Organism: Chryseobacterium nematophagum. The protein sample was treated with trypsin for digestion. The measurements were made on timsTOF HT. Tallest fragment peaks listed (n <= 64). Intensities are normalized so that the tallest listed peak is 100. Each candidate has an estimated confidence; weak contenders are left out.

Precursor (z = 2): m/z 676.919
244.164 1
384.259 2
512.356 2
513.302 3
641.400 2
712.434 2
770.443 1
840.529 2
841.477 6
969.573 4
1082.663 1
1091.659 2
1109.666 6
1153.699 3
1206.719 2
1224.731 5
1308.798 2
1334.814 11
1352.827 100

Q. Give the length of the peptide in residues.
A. Its length is 13 residues.

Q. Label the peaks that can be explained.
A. 1352.827 prec | 1109.666 b11 | 841.477 y8 | 1224.731 y12 | 969.573 y9 | 1153.699 y11 | 513.302 y5 | 840.529 b8 | 712.434 b7 | 384.259 b4 | 512.356 b5 | 641.400 y6 | 1091.659 b11-H2O | 1206.719 b12 | 244.164 y2 | 1082.663 y10 | 770.443 y7

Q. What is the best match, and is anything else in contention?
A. KAALKAEKPATPK (confidence 99%)

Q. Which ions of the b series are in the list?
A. b4, b5, b7, b8, b11 and b12.

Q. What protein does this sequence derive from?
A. Uncharacterized protein (D1632_05180, A0A3M7LE49), residues 154 to 166 (not unique: other genes encoding it, 1).

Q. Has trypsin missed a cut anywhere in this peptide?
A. 2 found, after K1 and K5.